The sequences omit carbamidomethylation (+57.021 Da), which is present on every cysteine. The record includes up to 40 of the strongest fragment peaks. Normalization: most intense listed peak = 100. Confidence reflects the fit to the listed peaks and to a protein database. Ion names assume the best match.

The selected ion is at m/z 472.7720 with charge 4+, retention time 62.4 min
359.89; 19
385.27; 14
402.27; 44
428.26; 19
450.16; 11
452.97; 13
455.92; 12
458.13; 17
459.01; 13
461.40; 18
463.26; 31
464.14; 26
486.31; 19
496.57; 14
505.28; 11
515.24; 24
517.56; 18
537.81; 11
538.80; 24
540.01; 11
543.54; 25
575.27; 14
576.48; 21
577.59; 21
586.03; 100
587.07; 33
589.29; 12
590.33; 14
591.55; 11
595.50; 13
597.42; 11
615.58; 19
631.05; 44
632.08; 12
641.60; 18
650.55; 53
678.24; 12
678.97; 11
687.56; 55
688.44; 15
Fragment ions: 402.27: y3 | 515.24: y4 | 538.80: b9 2+ | 586.03: y10 2+ | 589.29: b5 | 595.50: b10 2+ | 631.05: b11 2+ | 650.55: y11 2+ | 687.56: b12 2+
Top candidate: FLSQIESDRLALLQVR
Confidence: confident, 99%
Precursor error: +0.6 ppm
Share of listed intensity explained: 42%
Bond coverage: 7 of 15
Observed mass: 1887.059 Da
Order taken from the database: F1-I5, S7-R9, Q14-R16

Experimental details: In terms of species, the sample is from Mus musculus. Sample details: material: pulmonary artery smooth muscle cells; treatment: hypoxia. Digestion protease: trypsin. MS instrument: Orbitrap Fusion ETD. Fragments were measured at unit resolution, so match them within 0.5 m/z.